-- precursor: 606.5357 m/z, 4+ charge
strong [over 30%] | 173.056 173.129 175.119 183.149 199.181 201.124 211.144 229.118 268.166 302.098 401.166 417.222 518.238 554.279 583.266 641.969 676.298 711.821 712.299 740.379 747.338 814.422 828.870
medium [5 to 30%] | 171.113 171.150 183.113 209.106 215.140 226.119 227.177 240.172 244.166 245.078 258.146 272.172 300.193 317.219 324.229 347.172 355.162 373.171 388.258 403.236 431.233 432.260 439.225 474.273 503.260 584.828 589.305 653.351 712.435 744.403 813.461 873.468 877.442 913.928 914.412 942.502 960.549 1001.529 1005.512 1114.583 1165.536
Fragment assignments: 171.113 = int GL, 173.056 = b2, 175.119 = y1, 201.124 = int EV-CO, 209.106 = int AH, 229.118 = int EV, 245.078 = int DE, 268.166 = int PGL, 302.098 = b3, 373.171 = a4, 401.166 = b4, 417.222 = y4, 431.233 = int PGLY, 439.225 = y8++, 503.260 = y10++, 554.279 = y5, 583.266 = y11++, 641.969 = y19+++, 653.351 = y6, 676.298 = y13++, 711.821 = y14++, 740.379 = y7, 747.338 = y15++, 828.870 = y16++, 877.442 = y8, 913.928 = y18++, 1005.512 = y10, 1165.536 = y11
Leading candidate: GDEVVPGLYAAGEC[+57.0215]GAHSVHGANR
How sure: confident
Lower-ranked matches: none in contention
Mods: carbamidomethylation on C14
Theoretical neutral mass: 2422.1084 Da
Share of listed intensity explained: 61%
Bond coverage: 17 of 23
Species: Caenorhabditis elegans
Order taken from the database: G1-D2, G7-L8, G12-E13, G15-A16, G21-N23

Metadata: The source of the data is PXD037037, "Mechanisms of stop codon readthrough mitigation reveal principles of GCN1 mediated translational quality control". Species in the dataset: Caenorhabditis elegans and Homo sapiens. enzyme=trypsin. MS/MS on Q Exactive HF, fragmentation by HCD.